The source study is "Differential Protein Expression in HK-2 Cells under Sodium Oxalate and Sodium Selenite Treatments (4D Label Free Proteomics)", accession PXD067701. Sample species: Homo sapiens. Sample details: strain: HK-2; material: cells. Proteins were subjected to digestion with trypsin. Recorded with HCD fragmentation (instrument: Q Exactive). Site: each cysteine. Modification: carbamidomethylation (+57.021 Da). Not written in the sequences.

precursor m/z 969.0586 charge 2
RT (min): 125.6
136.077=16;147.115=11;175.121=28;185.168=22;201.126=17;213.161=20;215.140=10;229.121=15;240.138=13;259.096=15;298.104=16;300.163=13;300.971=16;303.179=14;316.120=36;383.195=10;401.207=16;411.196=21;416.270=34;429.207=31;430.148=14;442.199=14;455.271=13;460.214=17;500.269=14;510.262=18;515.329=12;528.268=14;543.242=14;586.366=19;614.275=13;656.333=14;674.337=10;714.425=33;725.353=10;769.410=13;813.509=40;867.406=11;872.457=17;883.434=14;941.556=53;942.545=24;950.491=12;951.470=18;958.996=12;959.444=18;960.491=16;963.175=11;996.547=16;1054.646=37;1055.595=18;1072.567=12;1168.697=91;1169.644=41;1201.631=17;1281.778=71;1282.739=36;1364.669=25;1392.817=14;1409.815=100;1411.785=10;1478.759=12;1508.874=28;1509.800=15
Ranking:
* EADLVQLNLQVQAVLQR, probability 0.99
PTMs: none; Elemental formula: C84H145N25O27; Error: +14.7 ppm; Matched intensity: 53%; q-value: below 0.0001; Residues the ladder does not order: E1-L4
Assignments: [(175.121, "y1"), (303.179, "y2"), (416.270, "y3"), (515.329, "y4"), (586.366, "y5"), (714.425, "y6"), (813.509, "y7"), (941.556, "y8"), (1054.646, "y9"), (1168.697, "y10"), (1281.778, "y11"), (1409.815, "y12"), (1508.874, "y13"), (528.268, "b5"), (656.333, "b6"), (769.410, "b7"), (883.434, "b8"), (996.547, "b9"), (1392.817, "y12-NH3"), (298.104, "b3-H2O"), (411.196, "b4-H2O"), (510.262, "b5-H2O"), (201.126, "int DL-CO"), (213.161, "int LV"), (229.121, "int DL")]